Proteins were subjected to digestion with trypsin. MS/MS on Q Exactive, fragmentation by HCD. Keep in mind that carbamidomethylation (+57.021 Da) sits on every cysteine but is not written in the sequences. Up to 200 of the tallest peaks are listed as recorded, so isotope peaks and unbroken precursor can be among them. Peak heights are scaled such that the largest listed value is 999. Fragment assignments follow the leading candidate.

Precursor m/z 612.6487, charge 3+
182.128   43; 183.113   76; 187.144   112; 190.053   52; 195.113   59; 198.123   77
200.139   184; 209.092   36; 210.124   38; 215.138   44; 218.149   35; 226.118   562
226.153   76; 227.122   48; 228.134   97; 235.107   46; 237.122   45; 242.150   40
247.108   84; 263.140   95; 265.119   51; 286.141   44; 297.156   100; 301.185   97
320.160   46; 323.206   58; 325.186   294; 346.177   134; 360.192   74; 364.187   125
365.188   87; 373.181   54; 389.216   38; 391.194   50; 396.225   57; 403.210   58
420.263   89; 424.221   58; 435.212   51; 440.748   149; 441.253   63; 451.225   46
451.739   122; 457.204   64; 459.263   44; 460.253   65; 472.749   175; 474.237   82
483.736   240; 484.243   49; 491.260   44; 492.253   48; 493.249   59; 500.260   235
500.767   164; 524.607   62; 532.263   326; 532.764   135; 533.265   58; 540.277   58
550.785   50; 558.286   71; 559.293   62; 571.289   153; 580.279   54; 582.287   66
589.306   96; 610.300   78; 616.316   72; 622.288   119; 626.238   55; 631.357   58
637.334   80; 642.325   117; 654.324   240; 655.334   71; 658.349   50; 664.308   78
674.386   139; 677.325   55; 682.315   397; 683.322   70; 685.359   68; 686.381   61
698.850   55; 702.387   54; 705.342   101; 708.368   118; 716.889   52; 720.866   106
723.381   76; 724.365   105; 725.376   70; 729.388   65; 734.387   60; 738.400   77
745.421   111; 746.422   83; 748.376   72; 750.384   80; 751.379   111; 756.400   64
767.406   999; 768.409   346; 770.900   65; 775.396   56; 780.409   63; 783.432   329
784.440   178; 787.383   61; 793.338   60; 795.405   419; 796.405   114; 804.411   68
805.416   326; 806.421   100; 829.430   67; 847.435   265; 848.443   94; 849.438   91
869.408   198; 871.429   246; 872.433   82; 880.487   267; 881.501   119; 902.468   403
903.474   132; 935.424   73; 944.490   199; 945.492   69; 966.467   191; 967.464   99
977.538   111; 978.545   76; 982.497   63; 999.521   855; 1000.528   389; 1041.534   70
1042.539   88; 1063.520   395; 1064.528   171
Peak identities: no ion series assigned
Assignment: unknown